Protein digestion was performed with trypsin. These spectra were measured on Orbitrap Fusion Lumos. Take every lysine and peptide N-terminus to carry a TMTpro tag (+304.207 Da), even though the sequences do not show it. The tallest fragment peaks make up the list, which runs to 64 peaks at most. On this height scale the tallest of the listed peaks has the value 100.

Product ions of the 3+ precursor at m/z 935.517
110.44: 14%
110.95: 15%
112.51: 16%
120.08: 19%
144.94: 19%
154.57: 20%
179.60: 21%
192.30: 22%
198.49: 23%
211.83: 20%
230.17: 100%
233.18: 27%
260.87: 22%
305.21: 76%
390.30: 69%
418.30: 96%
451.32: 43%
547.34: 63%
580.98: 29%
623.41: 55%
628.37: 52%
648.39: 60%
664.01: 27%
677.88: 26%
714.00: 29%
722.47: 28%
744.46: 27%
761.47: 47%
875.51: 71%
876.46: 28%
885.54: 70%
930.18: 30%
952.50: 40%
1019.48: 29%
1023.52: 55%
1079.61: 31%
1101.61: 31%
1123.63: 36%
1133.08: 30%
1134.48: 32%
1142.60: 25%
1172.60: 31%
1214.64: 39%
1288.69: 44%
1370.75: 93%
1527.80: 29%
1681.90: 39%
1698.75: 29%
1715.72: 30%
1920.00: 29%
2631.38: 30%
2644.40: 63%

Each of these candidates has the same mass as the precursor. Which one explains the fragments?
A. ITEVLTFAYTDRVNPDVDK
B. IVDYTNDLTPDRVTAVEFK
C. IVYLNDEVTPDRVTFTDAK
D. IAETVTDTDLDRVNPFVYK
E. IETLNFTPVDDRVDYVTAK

Choose E, IETLNFTPVDDRVDYVTAK. Matched b and y ions stand at 3 for A, 2 for B, 3 for C, 2 for D and 14 for E.

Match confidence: almost certain, 99%
Assigned peaks:
120.08: Imm-F
305.21: cleaved tag
390.30: a1
418.30: b1
451.32: y1
547.34: b2
623.41: y3
628.37: y8^2
648.39: b3
722.47: y4
761.47: b4
875.51: b5
885.54: y5
1123.63: b7
1133.08: b17-H2O^2
1370.75: y9
1681.90: y12
1920.00: b14